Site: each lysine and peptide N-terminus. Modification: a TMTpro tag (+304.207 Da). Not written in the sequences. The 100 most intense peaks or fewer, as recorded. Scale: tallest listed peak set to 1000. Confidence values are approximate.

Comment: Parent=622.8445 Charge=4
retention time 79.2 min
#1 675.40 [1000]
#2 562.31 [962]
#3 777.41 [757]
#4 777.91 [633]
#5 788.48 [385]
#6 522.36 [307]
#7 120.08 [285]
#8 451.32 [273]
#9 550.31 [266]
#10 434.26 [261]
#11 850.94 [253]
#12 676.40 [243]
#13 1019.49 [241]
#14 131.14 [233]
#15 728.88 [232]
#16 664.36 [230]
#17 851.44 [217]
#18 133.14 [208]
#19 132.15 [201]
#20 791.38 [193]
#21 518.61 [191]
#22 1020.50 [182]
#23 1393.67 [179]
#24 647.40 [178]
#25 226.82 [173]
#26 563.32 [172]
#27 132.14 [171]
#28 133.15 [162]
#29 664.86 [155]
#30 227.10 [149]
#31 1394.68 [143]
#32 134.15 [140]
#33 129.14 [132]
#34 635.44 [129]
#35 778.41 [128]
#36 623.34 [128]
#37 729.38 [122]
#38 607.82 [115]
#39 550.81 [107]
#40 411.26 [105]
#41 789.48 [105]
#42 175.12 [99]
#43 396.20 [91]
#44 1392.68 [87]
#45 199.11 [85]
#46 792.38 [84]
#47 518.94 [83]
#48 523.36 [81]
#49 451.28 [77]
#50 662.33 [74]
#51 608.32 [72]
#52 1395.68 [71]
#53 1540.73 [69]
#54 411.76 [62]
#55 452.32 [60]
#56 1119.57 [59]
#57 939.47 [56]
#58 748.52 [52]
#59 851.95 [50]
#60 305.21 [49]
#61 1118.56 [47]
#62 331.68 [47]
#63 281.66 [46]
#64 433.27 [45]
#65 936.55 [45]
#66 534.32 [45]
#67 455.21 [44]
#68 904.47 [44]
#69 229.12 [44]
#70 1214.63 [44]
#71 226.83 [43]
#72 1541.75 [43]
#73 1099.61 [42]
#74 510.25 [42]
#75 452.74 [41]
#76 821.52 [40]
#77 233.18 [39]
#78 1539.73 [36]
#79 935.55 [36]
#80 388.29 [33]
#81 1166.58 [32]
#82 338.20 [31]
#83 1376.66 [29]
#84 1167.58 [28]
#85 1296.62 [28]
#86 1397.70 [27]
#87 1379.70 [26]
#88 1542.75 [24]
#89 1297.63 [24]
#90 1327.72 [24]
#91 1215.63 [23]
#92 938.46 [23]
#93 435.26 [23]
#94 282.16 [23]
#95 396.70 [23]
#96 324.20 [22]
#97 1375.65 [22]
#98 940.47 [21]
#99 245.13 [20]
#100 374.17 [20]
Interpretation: EQIIFPEIDYDKVDR, probability 99%
Modifications: only the fixed ones; Formula: C101[13C]14H180N22[15N]4O34; Calculated mass: 2487.3506 Da; Bond coverage: 11 of 14; Precursor neutral mass: 2487.349 Da
Fragment matches:
120.08  F immonium
129.14  reporter ion
131.14  reporter ion
132.14  reporter ion
132.15  reporter ion
133.14  reporter ion
133.15  reporter ion
134.15  reporter ion
175.12  y1
199.11  int. PE-CO
227.10  int. PE
229.12  int. ID
245.13  int. FP
305.21  cleaved tag
374.17  int. FPE
411.26  y4++
411.76  y4++ 13C
434.26  b1
435.26  b1 13C
455.21  int. PEID
518.61  y10+++
518.94  y10+++ 13C
534.32  a2
550.31  y6++
550.81  y6++ 13C
562.31  b2
563.32  b2 13C
607.82  y7++
608.32  y7++ 13C
647.40  a3
664.36  y8++
664.86  y8++ 13C
675.40  b3
676.40  b3 13C
728.88  y9++
729.38  y9++ 13C
777.41  y10++
777.91  y10++ 13C
778.41  y10++ 13C2
788.48  b4
789.48  b4 13C
821.52  y4
850.94  y11++
851.44  y11++ 13C
851.95  y11++ 13C2
935.55  b5
1099.61  y6
1214.63  y7
1215.63  y7 13C
1327.72  y8

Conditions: The protein sample was treated with trypsin for digestion. The mass spectrometer was Orbitrap Fusion Lumos.